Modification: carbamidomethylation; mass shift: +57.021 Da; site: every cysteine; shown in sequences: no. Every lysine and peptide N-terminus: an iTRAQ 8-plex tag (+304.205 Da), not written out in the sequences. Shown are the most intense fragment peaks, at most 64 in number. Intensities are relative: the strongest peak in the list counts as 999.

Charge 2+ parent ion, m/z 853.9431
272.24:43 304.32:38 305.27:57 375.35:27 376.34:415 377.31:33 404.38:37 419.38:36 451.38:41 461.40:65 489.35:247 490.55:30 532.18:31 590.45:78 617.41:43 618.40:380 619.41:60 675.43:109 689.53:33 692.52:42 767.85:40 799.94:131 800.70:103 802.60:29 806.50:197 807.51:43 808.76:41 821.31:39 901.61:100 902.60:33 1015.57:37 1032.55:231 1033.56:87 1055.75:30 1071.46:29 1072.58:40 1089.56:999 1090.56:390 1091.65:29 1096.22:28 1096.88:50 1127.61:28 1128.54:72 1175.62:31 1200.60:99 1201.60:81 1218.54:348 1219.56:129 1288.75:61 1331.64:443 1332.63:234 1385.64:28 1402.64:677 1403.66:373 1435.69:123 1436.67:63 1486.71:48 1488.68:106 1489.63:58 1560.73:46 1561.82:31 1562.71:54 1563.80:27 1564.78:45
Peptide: ALEGPENCLFPR, probability 0.99
Molecular formula: C68[13C]7H119N20[15N]O22S
Theoretical neutral mass: 1705.8764 Da
Matched intensity: 68%
Backbone bonds with an ion: 9 of 11
Neutral mass: 1705.872 Da
Stretches of unproven order: P5-E6, P11-R12
Peak labels:
272.24 43 y2
304.32 38 ?
305.27 57 ?
375.35 27 ?
376.34 415 b1
377.31 33 b1 13C
404.38 37 ?
419.38 36 y3
451.38 41 ?
461.40 65 a2
489.35 247 b2
490.55 30 b2 13C
532.18 31 ?
590.45 78 a3
617.41 43 ?
618.40 380 b3
619.41 60 b3 13C
675.43 109 b4
689.53 33 ?
692.52 42 y5
767.85 40 ?
799.94 131 ?
800.70 103 ?
802.60 29 ?
806.50 197 y6
807.51 43 y6 13C
808.76 41 ?
821.31 39 ?
901.61 100 b6
902.60 33 b6 13C
1015.57 37 b7
1032.55 231 y8
1033.56 87 y8 13C
1055.75 30 ?
1071.46 29 y9-H2O
1072.58 40 y9-NH3
1089.56 999 y9
1090.56 390 y9 13C
1091.65 29 ?
1096.22 28 ?
1096.88 50 ?
1127.61 28 ?
1128.54 72 ?
1175.62 31 b8
1200.60 99 y10-H2O
1201.60 81 ?
1218.54 348 y10
1219.56 129 y10 13C
1288.75 61 b9
1331.64 443 y11
1332.63 234 y11 13C
1385.64 28 ?
1402.64 677 ?
1403.66 373 ?
1435.69 123 b10
1436.67 63 b10 13C
1486.71 48 ?
1488.68 106 ?
1489.63 58 ?
1560.73 46 ?
1561.82 31 ?
1562.71 54 ?
1563.80 27 ?
1564.78 45 ?

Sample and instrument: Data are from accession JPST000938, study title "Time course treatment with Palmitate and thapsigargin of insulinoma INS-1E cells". The sample was taken from Rattus rattus. The sample: material: INS-1E insulinoma cells; strain: INS-1E. The proteins were cleaved with trypsin. MS/MS on LTQ Orbitrap Velos, fragmentation by CID. Low-resolution MS/MS; allow 0.5 m/z on fragment masses.